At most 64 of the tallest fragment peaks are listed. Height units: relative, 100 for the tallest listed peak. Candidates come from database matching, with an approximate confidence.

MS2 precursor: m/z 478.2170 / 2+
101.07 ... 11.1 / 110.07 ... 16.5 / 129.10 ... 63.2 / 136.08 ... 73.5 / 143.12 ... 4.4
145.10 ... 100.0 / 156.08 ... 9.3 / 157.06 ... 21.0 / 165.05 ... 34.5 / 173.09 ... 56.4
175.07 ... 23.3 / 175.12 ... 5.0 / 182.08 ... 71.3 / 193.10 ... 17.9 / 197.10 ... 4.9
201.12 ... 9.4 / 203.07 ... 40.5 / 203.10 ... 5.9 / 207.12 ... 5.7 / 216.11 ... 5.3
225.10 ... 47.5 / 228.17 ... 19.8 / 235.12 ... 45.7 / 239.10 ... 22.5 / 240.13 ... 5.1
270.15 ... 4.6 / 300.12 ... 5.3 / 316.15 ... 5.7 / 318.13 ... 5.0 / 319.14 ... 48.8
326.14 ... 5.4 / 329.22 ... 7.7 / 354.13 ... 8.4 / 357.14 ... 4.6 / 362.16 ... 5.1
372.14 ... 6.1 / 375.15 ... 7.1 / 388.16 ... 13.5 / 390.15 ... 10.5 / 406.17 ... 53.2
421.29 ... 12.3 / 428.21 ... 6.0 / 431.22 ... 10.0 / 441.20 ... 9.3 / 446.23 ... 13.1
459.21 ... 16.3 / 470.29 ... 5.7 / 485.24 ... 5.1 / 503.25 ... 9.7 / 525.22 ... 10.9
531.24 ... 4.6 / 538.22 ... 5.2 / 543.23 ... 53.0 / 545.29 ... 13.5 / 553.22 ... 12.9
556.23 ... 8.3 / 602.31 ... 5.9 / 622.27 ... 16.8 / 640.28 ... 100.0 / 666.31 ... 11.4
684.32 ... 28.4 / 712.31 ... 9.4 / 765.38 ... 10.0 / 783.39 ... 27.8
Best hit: SDLPHSHY (99%)
Modified residues: none
Molecular formula: C42H58N12O14
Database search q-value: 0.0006
Residues whose order the peaks leave open: S1-D2
Fragment ions:
110.07 immonium H
136.08 immonium Y
175.07 a(2)
182.08 y(1)
197.10 int HS-CO
203.07 b(2)
207.12 int PH-CO
225.10 int HS
235.12 int PH
316.15 b(3)
319.14 y(2)
362.16 int HSH
388.16 y(3)-H2O
406.17 y(3)
459.21 int PHSH
525.22 y(4)-H2O
543.23 y(4)
622.27 y(5)-H2O
640.28 y(5)

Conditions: The sample under study is from Caenorhabditis elegans. Recorded for this sample: strain: syp-4::ha(ie29); gfp::cosa-1(meIs8); genotype: HA-tagged SYP-4, GFP-tagged COSA-1; material: meiotic nuclei from germline; time: young adult (48 hours after L1); medium: peptone-enriched nematode growth medium with E. coli OP50; treatment: bait: anti-HA antibody (SYP-4::HA); extract: anti-HA immunoprecipitation, in-gel digestion. For digestion, chymotrypsin was used.